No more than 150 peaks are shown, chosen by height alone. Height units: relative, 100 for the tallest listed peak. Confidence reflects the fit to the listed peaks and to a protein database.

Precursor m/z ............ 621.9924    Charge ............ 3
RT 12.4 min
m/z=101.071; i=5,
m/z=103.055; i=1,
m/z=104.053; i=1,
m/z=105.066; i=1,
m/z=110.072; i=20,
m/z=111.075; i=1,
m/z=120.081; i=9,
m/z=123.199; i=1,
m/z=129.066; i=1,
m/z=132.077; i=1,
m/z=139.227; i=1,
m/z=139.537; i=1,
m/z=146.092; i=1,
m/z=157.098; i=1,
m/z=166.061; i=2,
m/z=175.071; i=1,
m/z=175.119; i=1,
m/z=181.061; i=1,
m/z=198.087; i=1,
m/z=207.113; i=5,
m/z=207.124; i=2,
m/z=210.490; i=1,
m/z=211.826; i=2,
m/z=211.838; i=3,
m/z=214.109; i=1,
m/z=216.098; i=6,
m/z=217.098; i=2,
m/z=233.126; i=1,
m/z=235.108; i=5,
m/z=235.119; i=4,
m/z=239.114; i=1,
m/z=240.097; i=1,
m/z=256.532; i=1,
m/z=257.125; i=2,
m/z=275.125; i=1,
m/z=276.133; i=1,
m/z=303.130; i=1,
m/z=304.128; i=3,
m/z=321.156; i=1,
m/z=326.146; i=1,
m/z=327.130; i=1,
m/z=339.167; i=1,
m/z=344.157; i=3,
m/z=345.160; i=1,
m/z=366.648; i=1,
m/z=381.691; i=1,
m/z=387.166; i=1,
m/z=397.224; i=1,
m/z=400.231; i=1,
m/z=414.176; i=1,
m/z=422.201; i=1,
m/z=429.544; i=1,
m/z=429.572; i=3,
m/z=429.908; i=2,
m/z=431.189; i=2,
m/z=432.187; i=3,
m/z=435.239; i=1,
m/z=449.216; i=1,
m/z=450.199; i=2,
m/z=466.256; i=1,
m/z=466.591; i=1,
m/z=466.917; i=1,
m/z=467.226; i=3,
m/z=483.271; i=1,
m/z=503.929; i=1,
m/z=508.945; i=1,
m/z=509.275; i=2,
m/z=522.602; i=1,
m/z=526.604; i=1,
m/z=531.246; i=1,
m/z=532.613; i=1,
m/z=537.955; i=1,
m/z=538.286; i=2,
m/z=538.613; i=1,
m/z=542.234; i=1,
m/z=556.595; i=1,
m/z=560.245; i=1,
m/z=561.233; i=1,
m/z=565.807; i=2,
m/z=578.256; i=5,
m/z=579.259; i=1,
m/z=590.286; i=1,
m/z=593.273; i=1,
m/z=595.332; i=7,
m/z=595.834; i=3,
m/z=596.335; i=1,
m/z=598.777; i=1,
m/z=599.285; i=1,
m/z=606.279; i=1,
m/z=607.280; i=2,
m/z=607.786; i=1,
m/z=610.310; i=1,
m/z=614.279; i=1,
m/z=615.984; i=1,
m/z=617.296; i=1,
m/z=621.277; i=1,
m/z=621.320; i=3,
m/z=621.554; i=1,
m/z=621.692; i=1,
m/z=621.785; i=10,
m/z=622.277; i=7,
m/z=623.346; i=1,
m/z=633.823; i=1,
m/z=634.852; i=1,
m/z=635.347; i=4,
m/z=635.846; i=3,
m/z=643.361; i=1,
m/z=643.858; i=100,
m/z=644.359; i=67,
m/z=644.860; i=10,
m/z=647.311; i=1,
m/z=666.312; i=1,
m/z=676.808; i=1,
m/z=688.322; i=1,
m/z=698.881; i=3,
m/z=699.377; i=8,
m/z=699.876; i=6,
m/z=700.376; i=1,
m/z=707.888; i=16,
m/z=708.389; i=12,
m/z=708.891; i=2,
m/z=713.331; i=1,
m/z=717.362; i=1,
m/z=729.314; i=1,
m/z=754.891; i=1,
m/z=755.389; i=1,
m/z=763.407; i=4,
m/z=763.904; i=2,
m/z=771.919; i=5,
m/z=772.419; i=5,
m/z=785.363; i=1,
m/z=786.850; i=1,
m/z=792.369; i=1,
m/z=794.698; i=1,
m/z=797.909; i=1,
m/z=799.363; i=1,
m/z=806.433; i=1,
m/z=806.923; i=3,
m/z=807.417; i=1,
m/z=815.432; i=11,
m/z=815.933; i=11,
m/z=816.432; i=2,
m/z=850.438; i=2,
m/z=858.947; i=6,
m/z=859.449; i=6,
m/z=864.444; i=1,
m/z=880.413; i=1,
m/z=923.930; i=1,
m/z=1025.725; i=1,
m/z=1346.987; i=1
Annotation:
175.119  y1 +R
400.231  y3 +PQ
595.332  y10^2+
643.858  y11^2+ +P
707.888  y12^2+ +Q
771.919  y13^2+ +Q
815.432  y14^2+ +S
858.947  y15^2+ +S
235.108  b2 +FS
450.199  b4 +SQ
578.256  b5 +Q
538.286  y9-NH3^2+
634.852  y11-H2O^2+
635.347  y11-NH3^2+
698.881  y12-H2O^2+
699.377  y12-NH3^2+
806.433  y14-H2O^2+
806.923  y14-NH3^2+
850.438  y15-NH3^2+
217.098  b2-H2O
304.128  b3-H2O
432.187  b4-H2O
560.245  b5-H2O
561.233  b5-NH3
207.113  a2
422.201  a4
615.984  parent-H2O^3+
175.071  internal-SS
198.087  internal-SQ-H2O
216.098  internal-SQ
257.125  internal-QQ
303.130  internal-SSQ
326.146  internal-SQQ-H2O
344.157  internal-SQQ
431.189  internal-SSQQ
101.071  imm(Q)
110.072  imm(H)
120.081  imm(F)
111.075  imm(H) 13C
345.160  internal-SQQ 13C
579.259  b5 13C
595.834  y10^2+ 13C
596.335  y10^2+ 13C2
635.846  y11-NH3^2+ 13C
644.359  y11^2+ 13C
644.860  y11^2+ 13C2
699.876  y12-NH3^2+ 13C
700.376  y12-NH3^2+ 13C2
708.389  y12^2+ 13C
708.891  y12^2+ 13C2
772.419  y13^2+ 13C
807.417  y14-NH3^2+ 13C
815.933  y14^2+ 13C
816.432  y14^2+ 13C2
859.449  y15^2+ 13C
Suggested sequence: FSSQQPPAQLSHRPQR
Probability correct: 90%
Competing matches: none in contention
Modifications: none | Molecular formula: C80H126N28O24 | Mass error: +2.9 ppm | Intensity explained: 79% | Bond coverage: 8 of 15 | Protein: Zinc finger protein 500 (ZNF500, O60304) | Order taken from the database: P7-R13, P14-Q15

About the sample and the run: The analysed material came from Homo sapiens. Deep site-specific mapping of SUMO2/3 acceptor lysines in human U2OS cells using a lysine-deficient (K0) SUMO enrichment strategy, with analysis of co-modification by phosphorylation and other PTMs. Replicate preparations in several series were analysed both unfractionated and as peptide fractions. The sample: strain: U2OS; material: cells; method: Q Exactive HF; fraction: F6. Protease: trypsin. Peptide fragmentation: HCD.